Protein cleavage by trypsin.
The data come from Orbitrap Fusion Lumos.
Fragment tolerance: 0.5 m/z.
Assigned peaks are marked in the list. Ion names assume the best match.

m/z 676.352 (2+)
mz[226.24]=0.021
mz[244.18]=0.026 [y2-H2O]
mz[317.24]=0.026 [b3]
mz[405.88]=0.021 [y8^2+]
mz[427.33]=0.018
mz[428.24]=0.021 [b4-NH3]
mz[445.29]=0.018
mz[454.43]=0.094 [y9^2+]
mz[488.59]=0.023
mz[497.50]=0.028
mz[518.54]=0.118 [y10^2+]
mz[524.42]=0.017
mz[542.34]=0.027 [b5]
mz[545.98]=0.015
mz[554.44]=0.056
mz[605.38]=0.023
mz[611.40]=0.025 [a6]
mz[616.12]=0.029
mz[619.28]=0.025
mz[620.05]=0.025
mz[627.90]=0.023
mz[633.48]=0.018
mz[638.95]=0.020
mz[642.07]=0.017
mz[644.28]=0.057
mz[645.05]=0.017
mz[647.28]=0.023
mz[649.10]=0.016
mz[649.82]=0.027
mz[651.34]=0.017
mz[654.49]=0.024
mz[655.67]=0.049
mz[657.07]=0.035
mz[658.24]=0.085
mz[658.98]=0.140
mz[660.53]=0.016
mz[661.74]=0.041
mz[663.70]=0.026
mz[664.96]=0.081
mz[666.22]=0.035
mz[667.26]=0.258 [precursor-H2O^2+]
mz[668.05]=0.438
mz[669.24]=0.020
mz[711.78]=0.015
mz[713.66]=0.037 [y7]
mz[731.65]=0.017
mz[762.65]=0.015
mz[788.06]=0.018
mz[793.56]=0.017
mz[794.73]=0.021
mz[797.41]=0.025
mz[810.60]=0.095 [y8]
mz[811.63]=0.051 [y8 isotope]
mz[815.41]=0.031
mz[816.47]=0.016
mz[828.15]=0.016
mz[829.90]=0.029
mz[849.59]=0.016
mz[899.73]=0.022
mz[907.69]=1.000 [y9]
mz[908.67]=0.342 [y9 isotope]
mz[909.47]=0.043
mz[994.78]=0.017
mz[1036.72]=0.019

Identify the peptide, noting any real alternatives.
NSDKPPPSLGPSR
Probability correct: 0.99
Other contenders: none in contention